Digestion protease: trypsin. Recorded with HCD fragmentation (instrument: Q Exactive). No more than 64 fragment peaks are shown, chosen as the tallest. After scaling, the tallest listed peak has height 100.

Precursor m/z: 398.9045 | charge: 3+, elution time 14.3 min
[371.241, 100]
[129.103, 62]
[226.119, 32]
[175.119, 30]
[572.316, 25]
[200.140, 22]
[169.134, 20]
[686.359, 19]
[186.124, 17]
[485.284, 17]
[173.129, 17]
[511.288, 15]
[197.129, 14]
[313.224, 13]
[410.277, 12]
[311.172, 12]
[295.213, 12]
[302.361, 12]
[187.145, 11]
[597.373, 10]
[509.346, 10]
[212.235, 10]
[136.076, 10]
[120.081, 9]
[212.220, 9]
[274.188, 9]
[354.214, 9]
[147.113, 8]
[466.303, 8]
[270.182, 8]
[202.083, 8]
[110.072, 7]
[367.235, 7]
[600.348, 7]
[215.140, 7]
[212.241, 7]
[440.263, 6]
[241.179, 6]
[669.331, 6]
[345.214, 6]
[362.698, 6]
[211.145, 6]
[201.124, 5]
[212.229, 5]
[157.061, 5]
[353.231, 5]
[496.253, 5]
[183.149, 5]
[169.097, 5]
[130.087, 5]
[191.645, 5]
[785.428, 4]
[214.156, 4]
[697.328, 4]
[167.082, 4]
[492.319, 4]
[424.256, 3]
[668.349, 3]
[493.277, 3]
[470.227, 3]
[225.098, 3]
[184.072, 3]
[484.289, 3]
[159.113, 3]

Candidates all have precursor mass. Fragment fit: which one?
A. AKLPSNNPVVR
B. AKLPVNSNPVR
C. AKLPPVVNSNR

Answer: B

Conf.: 99%
Matched peaks:
371.241	y3
175.119	y1
572.316	y5
200.140	b2
686.359	y6
186.124	y3^2
485.284	y4
197.129	b4-17^2
313.224	b3
410.277	b4
311.172	PVN internal
295.213	b3-18
509.346	b5
274.188	y2
354.214	y3-17
202.083	NS internal
669.331	y6-17
211.145	LP internal
353.231	y3-18
183.149	LP-28 internal
785.428	y7
492.319	b5-17
424.256	LPVN internal
668.349	y6-18
184.072	NS-18 internal